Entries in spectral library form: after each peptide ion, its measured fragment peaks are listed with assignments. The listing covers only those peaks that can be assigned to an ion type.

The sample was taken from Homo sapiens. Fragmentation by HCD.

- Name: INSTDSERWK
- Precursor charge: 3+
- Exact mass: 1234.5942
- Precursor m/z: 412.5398
m/z (Th) | Abund | Annotation
102.056 | 0.333 | imm E
129.103 | 0.766 | y1-H2O
130.087 | 0.295 | y1-NH3
147.113 | 0.237 | y1
211.108 | 0.168 | b2-NH3
353.188 | 0.180 | y5++
461.227 | 0.200 | y7++
489.293 | 0.296 | y3
504.740 | 0.264 | y8++
553.248 | 0.396 | y9-NH3++
618.335 | 0.188 | y4
705.369 | 0.844 | y5
820.397 | 1.000 | y6
921.443 | 0.326 | y7
//
Est. probability: 99%

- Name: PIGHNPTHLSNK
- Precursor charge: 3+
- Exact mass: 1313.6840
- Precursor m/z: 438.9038
m/z (Th) | Abund | Annotation
110.072 | 0.548 | imm H
129.102 | 0.659 | y1-H2O
130.087 | 0.379 | y1-NH3
147.113 | 0.356 | y1
183.149 | 1.000 | a2
211.144 | 0.145 | b2
260.139 | 0.137 | b5++
308.171 | 0.136 | int. IGH
309.131 | 0.336 | int. GHN
348.189 | 0.189 | y3
461.271 | 0.174 | y4
552.781 | 0.426 | y10++
598.331 | 0.196 | y5
600.312 | 0.140 | y11-H2O++
609.320 | 0.335 | y11++
616.316 | 0.129 | b6
699.365 | 0.169 | y6
796.433 | 0.488 | y7
910.472 | 0.336 | y8
//
Est. probability: 90%

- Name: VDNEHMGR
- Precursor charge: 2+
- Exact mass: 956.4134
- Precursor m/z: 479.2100
m/z (Th) | Abund | Annotation
110.072 | 0.217 | imm H
175.119 | 0.310 | y1
187.108 | 0.179 | a2
215.102 | 0.209 | b2
230.077 | 0.099 | int. DN
232.140 | 0.413 | y2
244.092 | 0.096 | int. NE
250.623 | 0.357 | y4++
306.139 | 0.197 | y5-H2O++
315.143 | 0.097 | y5++
329.144 | 0.119 | b3
363.181 | 0.628 | y3
372.166 | 0.624 | y6++
420.674 | 0.112 | y7-H2O++
421.168 | 0.300 | y7-NH3++
429.679 | 0.830 | y7++
470.208 | 0.105 | precursor-H2O++
470.705 | 0.259 | precursor-NH3++
500.239 | 1.000 | y4
611.272 | 0.131 | y5-H2O
629.283 | 0.325 | y5
743.325 | 0.703 | y6
858.350 | 0.725 | y7
//
Est. probability: 90%

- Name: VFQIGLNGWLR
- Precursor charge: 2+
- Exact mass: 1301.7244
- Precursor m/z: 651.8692
m/z (Th) | Abund | Annotation
120.081 | 0.498 | imm F
175.119 | 0.190 | y1
214.155 | 0.115 | int. QI-CO
219.149 | 0.575 | a2
242.150 | 0.077 | int. QI
247.144 | 0.367 | b2
276.134 | 0.236 | int. FQ
288.202 | 0.131 | y2
375.203 | 0.701 | b3
460.293 | 0.021 | a4
474.284 | 0.057 | y3
488.293 | 0.081 | b4
531.303 | 0.191 | y4
628.323 | 0.048 | y5-NH3
645.347 | 0.344 | y5
758.429 | 0.160 | y6
798.424 | 0.020 | y7-NH3
815.454 | 1.000 | y7
928.536 | 0.482 | y8
1039.576 | 0.051 | y9-NH3
1056.590 | 0.167 | y9
//
Est. probability: 99%

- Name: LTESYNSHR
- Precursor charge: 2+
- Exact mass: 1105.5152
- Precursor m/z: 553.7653
m/z (Th) | Abund | Annotation
136.076 | 0.109 | imm Y
158.093 | 0.085 | y1-NH3
175.119 | 0.533 | y1
187.144 | 0.408 | a2
197.129 | 0.324 | b2-H2O
203.103 | 0.195 | int. TE-CO
213.087 | 0.085 | int. TE-H2O
215.139 | 0.184 | b2
231.098 | 0.112 | int. TE
312.178 | 0.105 | y2
326.171 | 0.105 | b3-H2O
382.181 | 0.087 | y6++
399.210 | 0.187 | y3
437.695 | 0.087 | y7-H2O++
513.252 | 0.366 | y4
676.316 | 0.315 | y5
746.322 | 0.094 | y6-NH3
763.348 | 1.000 | y6
874.378 | 0.140 | y7-H2O
875.364 | 0.130 | y7-NH3
892.390 | 0.974 | y7
993.439 | 0.406 | y8
//
Est. probability: 99%

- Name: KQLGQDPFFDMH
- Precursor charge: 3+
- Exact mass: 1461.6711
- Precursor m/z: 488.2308
m/z (Th) | Abund | Annotation
110.071 | 0.246 | imm H
120.081 | 0.490 | b2-H2O++
156.077 | 1.000 | y1
186.087 | 0.058 | int. GQ
217.133 | 0.410 | int. PF-CO
242.150 | 0.047 | int. QL
244.092 | 0.063 | int. QD
245.129 | 0.193 | int. PF
269.106 | 0.181 | y2-H2O
287.116 | 0.583 | y2
301.113 | 0.129 | int. GQD
352.235 | 0.075 | b3-H2O
370.245 | 0.078 | b3
397.172 | 0.271 | y6++
402.144 | 0.213 | y3
410.173 | 0.120 | int. FFD
427.266 | 0.066 | b4
507.223 | 0.176 | int. DPFF
549.212 | 0.577 | y4
555.324 | 0.146 | b5
652.340 | 0.133 | b6-H2O
653.325 | 0.142 | b6-NH3
670.349 | 0.659 | b6
696.280 | 0.299 | y5
793.332 | 0.167 | y6
//
Est. probability: 99%